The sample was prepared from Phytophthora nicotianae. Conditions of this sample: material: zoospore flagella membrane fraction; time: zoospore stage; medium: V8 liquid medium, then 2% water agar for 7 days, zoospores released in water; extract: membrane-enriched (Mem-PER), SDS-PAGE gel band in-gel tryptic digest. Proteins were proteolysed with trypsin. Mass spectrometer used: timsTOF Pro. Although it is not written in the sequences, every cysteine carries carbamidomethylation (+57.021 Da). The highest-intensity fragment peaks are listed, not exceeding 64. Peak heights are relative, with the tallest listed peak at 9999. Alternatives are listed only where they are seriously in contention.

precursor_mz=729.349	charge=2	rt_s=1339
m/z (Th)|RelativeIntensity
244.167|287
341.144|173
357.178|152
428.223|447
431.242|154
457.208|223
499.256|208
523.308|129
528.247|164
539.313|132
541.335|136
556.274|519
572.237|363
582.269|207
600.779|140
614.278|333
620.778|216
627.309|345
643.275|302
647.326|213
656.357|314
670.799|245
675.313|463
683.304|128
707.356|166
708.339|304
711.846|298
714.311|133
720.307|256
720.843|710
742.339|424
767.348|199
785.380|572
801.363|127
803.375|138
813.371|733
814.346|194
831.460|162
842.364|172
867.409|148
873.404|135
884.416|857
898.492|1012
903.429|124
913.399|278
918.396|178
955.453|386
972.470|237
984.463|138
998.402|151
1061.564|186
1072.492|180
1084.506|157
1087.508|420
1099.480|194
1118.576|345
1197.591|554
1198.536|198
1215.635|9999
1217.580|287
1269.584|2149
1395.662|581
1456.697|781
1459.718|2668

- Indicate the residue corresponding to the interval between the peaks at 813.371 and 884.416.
  Taking the difference yields 71.045, in agreement with alanine (A), residue mass 71.037.

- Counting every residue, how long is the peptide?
  Peptide length = 16 residues.

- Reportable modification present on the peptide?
  Modifications to report: none.

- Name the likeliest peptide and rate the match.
  VDAAAQADAAADQAAV, secure

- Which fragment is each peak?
  357.178 (b4) | 556.274 (b6) | 627.309 (b7) | 720.843 (prec-NH3 2+) | 742.339 (b8) | 785.380 (a9) | 813.371 (b9) | 884.416 (b10) | 955.453 (b11) | 1084.506 (y12-NH3) | 1198.536 (b13) | 1269.584 (b14)